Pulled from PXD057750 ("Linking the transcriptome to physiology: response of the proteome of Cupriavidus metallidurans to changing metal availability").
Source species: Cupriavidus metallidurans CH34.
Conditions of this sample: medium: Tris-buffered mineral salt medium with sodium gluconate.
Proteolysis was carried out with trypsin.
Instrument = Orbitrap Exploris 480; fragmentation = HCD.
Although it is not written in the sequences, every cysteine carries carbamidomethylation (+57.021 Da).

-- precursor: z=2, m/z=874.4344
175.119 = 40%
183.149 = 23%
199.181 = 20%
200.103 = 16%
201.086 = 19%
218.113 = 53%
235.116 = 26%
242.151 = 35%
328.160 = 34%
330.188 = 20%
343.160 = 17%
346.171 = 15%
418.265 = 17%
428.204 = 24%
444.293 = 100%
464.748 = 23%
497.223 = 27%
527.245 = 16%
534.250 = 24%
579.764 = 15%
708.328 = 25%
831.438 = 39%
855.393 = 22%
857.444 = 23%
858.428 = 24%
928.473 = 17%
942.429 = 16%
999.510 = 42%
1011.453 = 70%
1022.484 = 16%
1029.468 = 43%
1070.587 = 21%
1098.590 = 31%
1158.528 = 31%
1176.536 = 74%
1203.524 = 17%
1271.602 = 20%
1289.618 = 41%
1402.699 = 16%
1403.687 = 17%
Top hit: HPLSASDFSSFLLQAQ
Estimated confidence: almost certain
Modifications: none
Molecular formula: C79H118N20O25
Monoisotopic mass: 1746.8577 Da
Cleavages seen: 9 of 15
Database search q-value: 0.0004
Protein: ABC-type transporter, periplasmic component (Rmet_3518, Q1LHI6)
Protein positions: 203-218
Species: Cupriavidus metallidurans
What each peak is:
- 200.103: y2-H2O
- 201.086: y2-NH3
- 218.113: y2
- 235.116: b2
- 242.151: internal LQ
- 328.160: y3-H2O
- 330.188: b3-H2O
- 346.171: y3
- 428.204: b8 2+
- 579.764: b11-H2O 2+
- 708.328: b7
- 855.393: b8
- 942.429: b9
- 1011.453: b10-H2O
- 1029.468: b10
- 1158.528: b11-H2O
- 1176.536: b11
- 1271.602: b12-H2O
- 1289.618: b12
- 1402.699: b13